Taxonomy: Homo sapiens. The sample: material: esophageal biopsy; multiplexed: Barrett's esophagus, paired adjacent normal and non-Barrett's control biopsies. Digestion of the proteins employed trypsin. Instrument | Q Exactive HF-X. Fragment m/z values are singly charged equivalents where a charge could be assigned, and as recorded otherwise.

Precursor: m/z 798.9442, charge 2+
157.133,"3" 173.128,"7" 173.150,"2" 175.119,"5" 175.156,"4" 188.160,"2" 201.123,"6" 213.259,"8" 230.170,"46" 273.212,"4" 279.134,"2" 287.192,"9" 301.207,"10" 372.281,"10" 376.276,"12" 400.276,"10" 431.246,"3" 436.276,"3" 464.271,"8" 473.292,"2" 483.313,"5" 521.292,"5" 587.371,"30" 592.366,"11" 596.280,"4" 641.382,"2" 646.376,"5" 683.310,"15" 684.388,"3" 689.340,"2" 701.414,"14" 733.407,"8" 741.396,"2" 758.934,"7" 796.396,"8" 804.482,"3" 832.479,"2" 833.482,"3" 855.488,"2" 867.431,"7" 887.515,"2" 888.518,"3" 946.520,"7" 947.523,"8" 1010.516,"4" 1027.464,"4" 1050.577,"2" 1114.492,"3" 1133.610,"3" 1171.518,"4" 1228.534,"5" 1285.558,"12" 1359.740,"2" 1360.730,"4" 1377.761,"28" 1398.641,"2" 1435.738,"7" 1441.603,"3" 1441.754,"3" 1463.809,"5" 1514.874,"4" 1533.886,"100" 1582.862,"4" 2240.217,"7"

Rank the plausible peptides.
#1 [+229.1629]-GLM[+15.9949]YSVNPNK[+229.1629]: 99%

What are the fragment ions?
mz,ion
230.17,tag ion
287.19,b_1
372.28,a_2
376.28,y_1
400.28,b_2
473.29,y_2-NH3
483.31,b_3-CH4SO
587.37,y_3
646.38,b_4-CH4SO
684.39,y_4-NH3
701.41,y_4
733.41,b_5-CH4SO
832.48,b_6-CH4SO
887.52,y_6
946.52,b_7-CH4SO
1010.52,b_7
1050.58,y_7
1133.61,y_8-CH4SO